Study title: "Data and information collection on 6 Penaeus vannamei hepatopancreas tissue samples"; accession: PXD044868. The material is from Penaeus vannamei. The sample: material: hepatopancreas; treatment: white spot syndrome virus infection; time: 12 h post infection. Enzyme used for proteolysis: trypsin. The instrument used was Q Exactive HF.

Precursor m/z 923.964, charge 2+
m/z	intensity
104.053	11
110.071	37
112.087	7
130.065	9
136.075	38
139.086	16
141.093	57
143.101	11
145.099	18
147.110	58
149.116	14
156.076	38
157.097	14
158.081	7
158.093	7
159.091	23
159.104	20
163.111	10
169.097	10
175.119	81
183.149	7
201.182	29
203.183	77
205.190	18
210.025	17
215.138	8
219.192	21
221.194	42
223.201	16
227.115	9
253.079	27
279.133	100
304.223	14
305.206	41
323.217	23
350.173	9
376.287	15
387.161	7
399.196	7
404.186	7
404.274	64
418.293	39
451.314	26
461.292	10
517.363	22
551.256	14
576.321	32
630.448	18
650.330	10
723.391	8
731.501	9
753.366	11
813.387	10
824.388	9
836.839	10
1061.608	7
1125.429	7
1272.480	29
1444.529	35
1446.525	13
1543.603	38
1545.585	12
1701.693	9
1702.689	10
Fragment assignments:
| m/z | ion |
|---|---|
| 279.133 | y2 +PY |
| 350.173 | y3 +A |
| 418.293 | b1 +[iTRAQ8plex]-I |
| 517.363 | b2 +V |
| 630.448 | b3 +L |
| 731.501 | b4 +T |
| 1061.608 | b8 |
| 104.053 | immonium M |
| 136.075 | immonium Y |
Proposed peptides:
1) [iTRAQ8plex]-IVLTGGTDSMSMAPY, 0.99
Backbone bonds with an ion: 7 of 14
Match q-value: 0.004
From protein: 3-ketoacyl-CoA thiolase, mitochondrial (C7M84_010814, A0A3R7PGB4)
Position in protein: 115-129
Neutral mass: 1845.913 Da